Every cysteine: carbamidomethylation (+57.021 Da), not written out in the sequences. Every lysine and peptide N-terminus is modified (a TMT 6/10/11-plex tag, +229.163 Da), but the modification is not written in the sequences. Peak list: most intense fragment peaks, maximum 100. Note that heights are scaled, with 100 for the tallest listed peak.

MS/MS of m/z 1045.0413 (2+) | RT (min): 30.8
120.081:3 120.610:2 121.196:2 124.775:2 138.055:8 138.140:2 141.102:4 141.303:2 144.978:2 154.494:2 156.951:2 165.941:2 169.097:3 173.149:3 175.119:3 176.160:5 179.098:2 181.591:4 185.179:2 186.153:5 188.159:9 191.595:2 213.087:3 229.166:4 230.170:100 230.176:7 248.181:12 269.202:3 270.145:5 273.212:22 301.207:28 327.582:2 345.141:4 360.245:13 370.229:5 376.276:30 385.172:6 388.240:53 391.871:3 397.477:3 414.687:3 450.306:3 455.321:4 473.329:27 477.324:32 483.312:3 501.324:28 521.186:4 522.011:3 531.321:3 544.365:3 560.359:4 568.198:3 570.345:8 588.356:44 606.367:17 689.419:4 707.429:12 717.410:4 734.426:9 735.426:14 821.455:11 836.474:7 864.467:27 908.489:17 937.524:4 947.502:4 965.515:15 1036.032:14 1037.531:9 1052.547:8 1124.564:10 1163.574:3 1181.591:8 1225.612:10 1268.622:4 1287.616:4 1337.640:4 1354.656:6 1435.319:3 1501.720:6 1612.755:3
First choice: ASLSFETSESSQETK
Certainty: secure, 99%
Other contenders: none found
Formula: C83[13C]8H147N19[15N]2O34
Monoisotopic mass: 2088.0628 Da
Explained intensity: 80%
Backbone bonds with an ion: 14 of 14
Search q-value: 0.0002
Protein: Inositol hexakisphosphate kinase 1 (Ip6k1, Q9ESM0)
Residues: 136-150
Residues the ladder does not order: none
Peak annotations: 376.28 y1+; 477.32 y2+; 606.37 y3+; 734.43 y4+; 821.46 y5+; 908.49 y6+; 1037.53 y7+; 1124.56 y8+; 1225.61 y9+; 1354.66 y10+; 1501.72 y11+; 301.21 b1+; 388.24 b2+; 501.32 b3+; 588.36 b4+; 735.43 b5+; 864.47 b6+; 965.52 b7+; 1052.55 b8+; 1181.59 b9+; 1268.62 b10+; 1612.76 b13+; 370.23 b2-H2O+; 483.31 b3-H2O+; 570.35 b4-H2O+; 717.41 b5-H2O+; 947.50 b7-H2O+; 1163.57 b9-H2O+; 1337.64 b11-H2O+; 273.21 a1+; 360.25 a2+; 473.33 a3+; 560.36 a4+; 707.43 a5+; 836.47 a6+; 937.52 a7+; 1036.03 precursor-H2O++; 345.14 SQE internal; 120.08 Imm-F; 230.17 tag ion

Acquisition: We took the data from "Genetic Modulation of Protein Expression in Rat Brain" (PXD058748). Material from Rattus norvegicus was analysed. Protease used: trypsin. Spectra from Orbitrap Fusion, fragmentation method HCD.